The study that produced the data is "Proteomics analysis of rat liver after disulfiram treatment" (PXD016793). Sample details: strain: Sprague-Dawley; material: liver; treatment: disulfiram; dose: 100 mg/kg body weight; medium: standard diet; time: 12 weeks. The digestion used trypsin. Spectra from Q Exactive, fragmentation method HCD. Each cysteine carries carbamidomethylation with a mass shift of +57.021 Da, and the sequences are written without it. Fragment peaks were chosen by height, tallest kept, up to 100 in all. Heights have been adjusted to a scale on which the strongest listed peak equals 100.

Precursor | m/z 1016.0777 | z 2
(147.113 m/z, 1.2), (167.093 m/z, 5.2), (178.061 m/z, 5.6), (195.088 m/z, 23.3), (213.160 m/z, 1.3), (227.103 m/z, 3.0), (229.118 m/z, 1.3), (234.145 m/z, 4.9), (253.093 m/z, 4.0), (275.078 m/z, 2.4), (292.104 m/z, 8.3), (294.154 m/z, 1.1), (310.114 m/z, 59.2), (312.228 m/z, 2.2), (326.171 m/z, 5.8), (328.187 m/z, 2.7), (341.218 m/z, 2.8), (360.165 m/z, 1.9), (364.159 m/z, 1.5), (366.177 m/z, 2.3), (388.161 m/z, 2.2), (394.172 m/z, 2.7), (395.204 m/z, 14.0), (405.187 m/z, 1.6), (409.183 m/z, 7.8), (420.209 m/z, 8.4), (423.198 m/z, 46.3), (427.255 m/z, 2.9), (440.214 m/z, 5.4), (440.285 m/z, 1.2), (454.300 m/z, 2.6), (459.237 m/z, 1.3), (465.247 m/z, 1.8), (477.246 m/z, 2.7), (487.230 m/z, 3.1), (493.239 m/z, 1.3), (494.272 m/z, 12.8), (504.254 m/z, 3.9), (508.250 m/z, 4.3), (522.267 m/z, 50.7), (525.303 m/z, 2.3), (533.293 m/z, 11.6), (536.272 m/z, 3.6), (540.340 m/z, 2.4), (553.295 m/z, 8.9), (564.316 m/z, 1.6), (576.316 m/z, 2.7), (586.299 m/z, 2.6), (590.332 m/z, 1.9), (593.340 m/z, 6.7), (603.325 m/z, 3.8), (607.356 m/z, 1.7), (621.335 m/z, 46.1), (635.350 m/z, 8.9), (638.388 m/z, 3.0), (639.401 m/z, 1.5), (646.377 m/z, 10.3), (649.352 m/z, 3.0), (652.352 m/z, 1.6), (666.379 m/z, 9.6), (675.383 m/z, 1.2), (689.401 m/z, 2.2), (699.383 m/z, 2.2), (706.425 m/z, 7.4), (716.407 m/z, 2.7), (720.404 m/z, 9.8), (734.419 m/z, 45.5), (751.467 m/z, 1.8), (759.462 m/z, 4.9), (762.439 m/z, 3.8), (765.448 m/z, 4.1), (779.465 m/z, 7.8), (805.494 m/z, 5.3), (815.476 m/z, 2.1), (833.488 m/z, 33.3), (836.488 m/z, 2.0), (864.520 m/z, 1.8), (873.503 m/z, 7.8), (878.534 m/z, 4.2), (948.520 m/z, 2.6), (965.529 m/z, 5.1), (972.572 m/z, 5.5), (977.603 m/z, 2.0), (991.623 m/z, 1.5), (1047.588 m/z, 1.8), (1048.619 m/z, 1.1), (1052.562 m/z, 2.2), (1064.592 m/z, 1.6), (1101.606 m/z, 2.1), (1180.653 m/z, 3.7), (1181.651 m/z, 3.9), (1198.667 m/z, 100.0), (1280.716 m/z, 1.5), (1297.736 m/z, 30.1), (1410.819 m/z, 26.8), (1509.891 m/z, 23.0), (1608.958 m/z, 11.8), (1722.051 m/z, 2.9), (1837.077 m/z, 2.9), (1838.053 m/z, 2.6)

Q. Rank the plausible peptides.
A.
1) GHDIVVLVPEVNLLLGESK: 99%

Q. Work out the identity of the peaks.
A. 147.113 [y1] | 167.093 [a2] | 195.088 [b2] | 213.160 [internal IV] | 227.103 [internal PE] | 229.118 [internal DI] | 234.145 [y2] | 253.093 [internal HD] | 292.104 [b3-H2O] | 310.114 [b3] | 312.228 [internal IVV] | 326.171 [internal VPE] | 328.187 [internal DIV] | 341.218 [internal NLL] | 366.177 [internal HDI] | 395.204 [a4] | 405.187 [b4-H2O] | 420.209 [y4] | 423.198 [b4] | 427.255 [internal DIVV] | 440.214 [internal PEVN] | 440.285 [internal VNLL] | 454.300 [internal NLLL] | 465.247 [internal HDIV] | 494.272 [a5] | 504.254 [b5-H2O] | 522.267 [b5] | 533.293 [y5] | 553.295 [internal PEVNL] | 593.340 [a6] | 603.325 [b6-H2O] | 621.335 [b6] | 646.377 [y6] | 666.379 [internal PEVNLL] | 706.425 [a7] | 716.407 [b7-H2O] | 734.419 [b7] | 759.462 [y7] | 805.494 [a8] | 815.476 [b8-H2O] | 833.488 [b8] | 873.503 [y8] | 972.572 [y9] | 1101.606 [y10] | 1180.653 [y11-H2O] | 1181.651 [y11-NH3] | 1198.667 [y11] | 1280.716 [y12-NH3] | 1297.736 [y12] | 1410.819 [y13] | 1509.891 [y14] | 1608.958 [y15] | 1722.051 [y16] | 1837.077 [y17]

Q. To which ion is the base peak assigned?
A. The identity of the m/z 1198.667 peak is y11: the last 11 residues (PEVNLLLGESK), charge 1+.

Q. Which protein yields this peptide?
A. UDP-glucuronosyltransferase 1A6 (Ugt1a6, P08430), residues 52 to 70; number of other genes with the same peptide: 2.